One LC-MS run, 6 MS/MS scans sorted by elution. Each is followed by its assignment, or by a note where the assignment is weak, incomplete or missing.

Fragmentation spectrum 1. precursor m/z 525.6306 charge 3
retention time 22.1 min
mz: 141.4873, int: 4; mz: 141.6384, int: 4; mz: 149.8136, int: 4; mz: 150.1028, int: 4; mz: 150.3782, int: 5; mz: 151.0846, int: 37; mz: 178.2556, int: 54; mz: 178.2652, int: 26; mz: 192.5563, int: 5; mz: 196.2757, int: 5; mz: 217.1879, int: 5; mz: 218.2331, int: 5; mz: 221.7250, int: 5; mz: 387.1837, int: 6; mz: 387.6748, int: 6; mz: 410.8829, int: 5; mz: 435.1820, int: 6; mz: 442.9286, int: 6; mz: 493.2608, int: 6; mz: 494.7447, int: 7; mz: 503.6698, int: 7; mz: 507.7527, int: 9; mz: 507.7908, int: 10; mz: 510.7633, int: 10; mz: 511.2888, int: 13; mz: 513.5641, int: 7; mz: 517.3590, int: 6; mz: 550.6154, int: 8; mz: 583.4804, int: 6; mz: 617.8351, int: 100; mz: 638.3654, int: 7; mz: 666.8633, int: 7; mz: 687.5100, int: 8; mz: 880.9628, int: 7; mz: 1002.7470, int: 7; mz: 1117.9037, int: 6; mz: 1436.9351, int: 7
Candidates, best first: no confident match

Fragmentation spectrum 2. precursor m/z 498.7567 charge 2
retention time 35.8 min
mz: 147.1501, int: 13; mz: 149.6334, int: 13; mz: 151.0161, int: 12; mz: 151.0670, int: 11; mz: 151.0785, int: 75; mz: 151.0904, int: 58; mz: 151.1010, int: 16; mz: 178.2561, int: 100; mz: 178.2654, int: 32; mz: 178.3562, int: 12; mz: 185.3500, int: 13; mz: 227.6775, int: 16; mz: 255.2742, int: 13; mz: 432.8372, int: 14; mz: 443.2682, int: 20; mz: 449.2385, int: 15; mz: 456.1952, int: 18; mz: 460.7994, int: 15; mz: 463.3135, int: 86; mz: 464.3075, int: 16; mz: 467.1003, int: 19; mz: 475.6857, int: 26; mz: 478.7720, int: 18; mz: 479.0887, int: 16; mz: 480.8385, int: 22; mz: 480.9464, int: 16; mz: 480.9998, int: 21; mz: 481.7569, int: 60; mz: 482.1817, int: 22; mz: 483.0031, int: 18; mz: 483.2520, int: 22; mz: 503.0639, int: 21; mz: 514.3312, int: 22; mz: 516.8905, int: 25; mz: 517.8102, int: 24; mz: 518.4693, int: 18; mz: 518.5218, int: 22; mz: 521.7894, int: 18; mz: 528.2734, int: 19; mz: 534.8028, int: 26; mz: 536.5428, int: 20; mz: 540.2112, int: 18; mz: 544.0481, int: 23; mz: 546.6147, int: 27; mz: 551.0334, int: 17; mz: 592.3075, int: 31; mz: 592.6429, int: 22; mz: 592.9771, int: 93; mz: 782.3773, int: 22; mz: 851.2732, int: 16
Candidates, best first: unidentified

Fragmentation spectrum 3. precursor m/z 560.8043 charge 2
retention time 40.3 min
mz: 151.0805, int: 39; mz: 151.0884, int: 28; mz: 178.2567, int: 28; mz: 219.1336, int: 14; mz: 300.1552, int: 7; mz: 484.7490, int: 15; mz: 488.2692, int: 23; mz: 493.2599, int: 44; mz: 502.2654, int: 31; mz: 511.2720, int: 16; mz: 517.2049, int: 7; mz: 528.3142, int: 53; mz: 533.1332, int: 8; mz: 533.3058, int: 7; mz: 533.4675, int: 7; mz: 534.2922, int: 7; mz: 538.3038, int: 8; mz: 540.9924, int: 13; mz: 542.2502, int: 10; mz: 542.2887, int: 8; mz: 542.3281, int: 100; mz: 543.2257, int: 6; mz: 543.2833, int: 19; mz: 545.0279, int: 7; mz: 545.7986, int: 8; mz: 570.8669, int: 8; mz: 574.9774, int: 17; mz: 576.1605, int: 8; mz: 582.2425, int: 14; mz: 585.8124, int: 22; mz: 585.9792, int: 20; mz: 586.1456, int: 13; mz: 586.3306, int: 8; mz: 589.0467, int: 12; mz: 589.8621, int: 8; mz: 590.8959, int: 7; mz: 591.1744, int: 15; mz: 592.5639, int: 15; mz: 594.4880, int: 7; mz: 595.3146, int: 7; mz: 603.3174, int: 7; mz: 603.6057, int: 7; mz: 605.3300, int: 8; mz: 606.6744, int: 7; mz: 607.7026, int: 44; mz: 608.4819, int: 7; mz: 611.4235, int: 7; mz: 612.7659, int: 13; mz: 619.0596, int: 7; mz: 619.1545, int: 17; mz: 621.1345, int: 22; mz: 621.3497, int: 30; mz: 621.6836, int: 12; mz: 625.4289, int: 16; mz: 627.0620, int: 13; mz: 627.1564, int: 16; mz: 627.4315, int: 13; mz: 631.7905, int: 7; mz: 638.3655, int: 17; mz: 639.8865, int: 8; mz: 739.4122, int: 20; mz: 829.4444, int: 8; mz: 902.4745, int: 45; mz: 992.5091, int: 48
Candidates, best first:
1) KYKAFTYTV, probability 0.95
Mass error: -2.1 ppm; Share of listed intensity explained: 21%; From protein: Gamma-adducin (ADD3, Q9UEY8); Taxon: Homo sapiens
Explained peaks: 219.1336 y2, 493.2599 b8-H2O²⁺, 502.2654 b8²⁺, 638.3655 b5, 739.4122 b6, 829.4444 y7, 902.4745 b7, 992.5091 y8

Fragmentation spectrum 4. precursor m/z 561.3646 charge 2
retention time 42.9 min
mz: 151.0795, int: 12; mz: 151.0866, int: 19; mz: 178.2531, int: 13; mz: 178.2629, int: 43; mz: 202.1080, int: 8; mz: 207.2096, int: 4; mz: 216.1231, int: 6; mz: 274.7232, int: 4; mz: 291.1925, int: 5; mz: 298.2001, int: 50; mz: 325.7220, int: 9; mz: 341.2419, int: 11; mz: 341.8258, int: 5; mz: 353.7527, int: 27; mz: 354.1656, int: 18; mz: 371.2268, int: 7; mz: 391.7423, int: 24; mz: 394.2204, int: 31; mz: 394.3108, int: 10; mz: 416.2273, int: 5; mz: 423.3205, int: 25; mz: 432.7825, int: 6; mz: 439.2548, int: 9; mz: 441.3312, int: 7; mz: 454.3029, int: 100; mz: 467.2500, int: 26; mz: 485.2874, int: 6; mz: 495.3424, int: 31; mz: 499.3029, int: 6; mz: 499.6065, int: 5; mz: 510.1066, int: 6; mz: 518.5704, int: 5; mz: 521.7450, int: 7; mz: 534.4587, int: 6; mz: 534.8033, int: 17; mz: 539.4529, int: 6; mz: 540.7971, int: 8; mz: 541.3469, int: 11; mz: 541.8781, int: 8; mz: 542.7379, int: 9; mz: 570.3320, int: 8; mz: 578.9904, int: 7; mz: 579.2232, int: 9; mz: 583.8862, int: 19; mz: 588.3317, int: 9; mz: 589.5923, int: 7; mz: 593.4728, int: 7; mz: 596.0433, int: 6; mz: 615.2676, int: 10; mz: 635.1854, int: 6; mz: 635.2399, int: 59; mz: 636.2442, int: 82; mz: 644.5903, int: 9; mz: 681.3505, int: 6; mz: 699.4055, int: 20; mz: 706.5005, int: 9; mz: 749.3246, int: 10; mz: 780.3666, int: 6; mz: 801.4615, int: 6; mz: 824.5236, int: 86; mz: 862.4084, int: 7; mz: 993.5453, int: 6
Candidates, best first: no peptide assigned

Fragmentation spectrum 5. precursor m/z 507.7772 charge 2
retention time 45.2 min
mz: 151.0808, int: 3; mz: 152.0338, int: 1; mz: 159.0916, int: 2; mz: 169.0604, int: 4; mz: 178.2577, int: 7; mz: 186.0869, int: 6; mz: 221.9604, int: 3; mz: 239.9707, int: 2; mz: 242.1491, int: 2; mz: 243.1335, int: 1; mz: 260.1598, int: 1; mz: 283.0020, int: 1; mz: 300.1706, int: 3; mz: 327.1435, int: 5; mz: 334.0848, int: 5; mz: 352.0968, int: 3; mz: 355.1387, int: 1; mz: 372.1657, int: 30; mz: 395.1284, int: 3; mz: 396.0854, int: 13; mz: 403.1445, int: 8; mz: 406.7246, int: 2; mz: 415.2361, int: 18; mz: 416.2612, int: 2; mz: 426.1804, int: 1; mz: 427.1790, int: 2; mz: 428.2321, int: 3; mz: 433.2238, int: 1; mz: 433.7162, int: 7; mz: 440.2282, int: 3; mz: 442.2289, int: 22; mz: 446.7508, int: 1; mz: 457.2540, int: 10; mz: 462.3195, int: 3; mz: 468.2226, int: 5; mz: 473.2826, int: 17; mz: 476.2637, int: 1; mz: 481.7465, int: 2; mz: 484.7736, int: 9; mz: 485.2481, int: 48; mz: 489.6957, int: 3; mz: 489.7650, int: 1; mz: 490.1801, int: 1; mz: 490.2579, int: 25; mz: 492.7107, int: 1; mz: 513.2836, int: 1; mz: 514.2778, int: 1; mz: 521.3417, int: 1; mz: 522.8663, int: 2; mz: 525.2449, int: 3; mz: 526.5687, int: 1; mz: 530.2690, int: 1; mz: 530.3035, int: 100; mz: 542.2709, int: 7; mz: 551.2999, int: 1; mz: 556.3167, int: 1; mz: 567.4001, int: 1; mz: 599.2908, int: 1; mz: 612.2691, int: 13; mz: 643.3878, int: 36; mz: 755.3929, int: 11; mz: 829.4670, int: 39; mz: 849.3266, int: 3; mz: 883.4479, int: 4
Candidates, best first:
1) GQWLGGRQI, probability 0.99
Mass error: -0.8 ppm; Share of listed intensity explained: 73%
Explained peaks: 159.0916 imm W, 169.0604 b2-NH3, 186.0869 b2, 242.1491 y2-H2O, 243.1335 y2-NH3, 260.1598 y2, 300.1706 WL internal, 355.1387 b3-NH3, 372.1657 b3, 406.7246 y7-NH3²⁺, 415.2361 y7²⁺, 416.2612 y3, 433.2238 b8-H2O²⁺, 433.7162 b8-NH3²⁺, 442.2289 b8²⁺, 457.2540 a4, 468.2226 b4-NH3, 473.2826 y4, 485.2481 b4, 514.2778 a5, 525.2449 b5-NH3, 530.3035 y5, 542.2709 b5, 599.2908 b6, 643.3878 y6, 755.3929 b7, 829.4670 y7, 883.4479 b8

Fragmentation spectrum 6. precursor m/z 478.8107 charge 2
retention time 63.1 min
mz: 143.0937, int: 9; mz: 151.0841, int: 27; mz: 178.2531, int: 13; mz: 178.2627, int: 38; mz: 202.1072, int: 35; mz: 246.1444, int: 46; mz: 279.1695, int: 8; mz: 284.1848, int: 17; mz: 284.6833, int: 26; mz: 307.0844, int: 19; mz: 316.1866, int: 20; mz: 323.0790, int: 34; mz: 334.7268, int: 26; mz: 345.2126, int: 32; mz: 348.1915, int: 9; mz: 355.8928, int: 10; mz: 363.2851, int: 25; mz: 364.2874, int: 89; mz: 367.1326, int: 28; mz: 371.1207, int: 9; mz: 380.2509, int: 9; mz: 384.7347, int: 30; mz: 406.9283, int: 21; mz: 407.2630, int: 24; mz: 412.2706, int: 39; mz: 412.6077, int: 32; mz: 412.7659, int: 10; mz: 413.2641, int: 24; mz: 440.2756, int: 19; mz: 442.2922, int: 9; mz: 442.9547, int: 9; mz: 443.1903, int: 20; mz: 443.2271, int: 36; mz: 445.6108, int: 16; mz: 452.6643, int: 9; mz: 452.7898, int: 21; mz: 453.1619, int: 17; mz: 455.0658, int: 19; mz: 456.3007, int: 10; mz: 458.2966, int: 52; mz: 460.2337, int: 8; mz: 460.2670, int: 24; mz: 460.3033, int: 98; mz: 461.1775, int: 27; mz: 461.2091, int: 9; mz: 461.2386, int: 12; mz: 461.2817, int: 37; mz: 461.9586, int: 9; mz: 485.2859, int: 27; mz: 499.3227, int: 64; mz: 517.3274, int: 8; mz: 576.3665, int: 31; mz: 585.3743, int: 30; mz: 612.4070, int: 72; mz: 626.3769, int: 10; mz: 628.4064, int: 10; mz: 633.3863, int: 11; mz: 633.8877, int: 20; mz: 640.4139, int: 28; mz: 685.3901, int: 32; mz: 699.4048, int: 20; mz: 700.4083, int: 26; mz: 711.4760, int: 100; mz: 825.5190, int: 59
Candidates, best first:
1) KISGLIVNI, probability 0.85
Mass error: +0.2 ppm; Share of listed intensity explained: 27%; From protein: High affinity cationic amino acid transporter 1 (SLC7A1, P30825); Taxon: Homo sapiens
Explained peaks: 246.1444 y2, 345.2126 y3, 413.2641 b8²⁺, 458.2966 y4, 499.3227 b5, 612.4070 b6, 628.4064 y6, 711.4760 b7, 825.5190 b8

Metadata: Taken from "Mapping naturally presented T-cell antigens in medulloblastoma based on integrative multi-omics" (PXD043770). Sample: Homo sapiens. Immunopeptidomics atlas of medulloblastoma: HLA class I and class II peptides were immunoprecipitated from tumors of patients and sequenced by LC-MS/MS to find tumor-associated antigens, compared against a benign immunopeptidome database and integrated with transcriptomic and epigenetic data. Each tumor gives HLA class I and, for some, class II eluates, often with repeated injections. Tissue lysed in CHAPS buffer; HLA-I (W6/32) and HLA-II (Tü39/L243) immunoaffinity purification, TFA elution, ultrafiltration; some ZipTip C18 desalted, others direct injection; label-free DDA on Orbitrap Fusion Lumos. Sample conditions: material: brain tumor tissue; clinical group: medulloblastoma; extract: HLA class I immunoprecipitation (W6/32). Enzyme field: none; sample not digested. For these measurements the instrument was Orbitrap Fusion Lumos and fragmentation was done by CID.